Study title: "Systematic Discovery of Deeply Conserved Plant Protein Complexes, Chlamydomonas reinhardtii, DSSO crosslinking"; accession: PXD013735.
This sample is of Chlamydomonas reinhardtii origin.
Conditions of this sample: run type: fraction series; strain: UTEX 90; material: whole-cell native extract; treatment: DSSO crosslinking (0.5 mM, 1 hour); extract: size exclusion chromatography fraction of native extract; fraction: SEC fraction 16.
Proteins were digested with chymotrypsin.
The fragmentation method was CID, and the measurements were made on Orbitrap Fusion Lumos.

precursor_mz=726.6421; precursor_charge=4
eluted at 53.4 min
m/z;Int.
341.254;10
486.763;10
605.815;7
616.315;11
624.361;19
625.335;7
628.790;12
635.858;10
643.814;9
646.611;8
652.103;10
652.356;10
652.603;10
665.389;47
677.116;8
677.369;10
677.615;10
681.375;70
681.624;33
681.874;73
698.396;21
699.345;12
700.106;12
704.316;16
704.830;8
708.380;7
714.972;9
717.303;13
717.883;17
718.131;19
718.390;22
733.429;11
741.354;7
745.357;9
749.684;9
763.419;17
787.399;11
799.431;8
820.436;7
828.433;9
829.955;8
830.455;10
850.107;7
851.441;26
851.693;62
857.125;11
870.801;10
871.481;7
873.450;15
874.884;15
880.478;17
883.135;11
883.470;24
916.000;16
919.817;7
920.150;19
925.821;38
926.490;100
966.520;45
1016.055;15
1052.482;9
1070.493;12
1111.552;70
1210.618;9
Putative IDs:
1. KQVMEEKVTATNVDIARVAPKYHLY	99%
Modified residues: none
Molecular formula: C130H211N35O38S
Matched intensity: 23%
Organism: Chlamydomonas reinhardtii
Precursor neutral mass: 2902.539 Da
Residues the ladder does not order: M4-E5, N12-D14, I15-A19, P20-Y25
Explained peaks: 966.520: y17^2+; 925.821: y24^3+; 883.470: y23^3+ M+1; 880.478: y15^2+; 763.419: y20^3+; 916.000: y16^2+; 1016.055: y18^2+; 873.450: b7; 883.135: y23^3+; 787.399: b14^2+; 616.315: b5; 486.763: b8^2+; 830.455: y14^2+ M+1; 745.357: b6; 829.955: y14^2+; 850.107: y22^3+; 820.436: y6; 871.481: y15-18^2+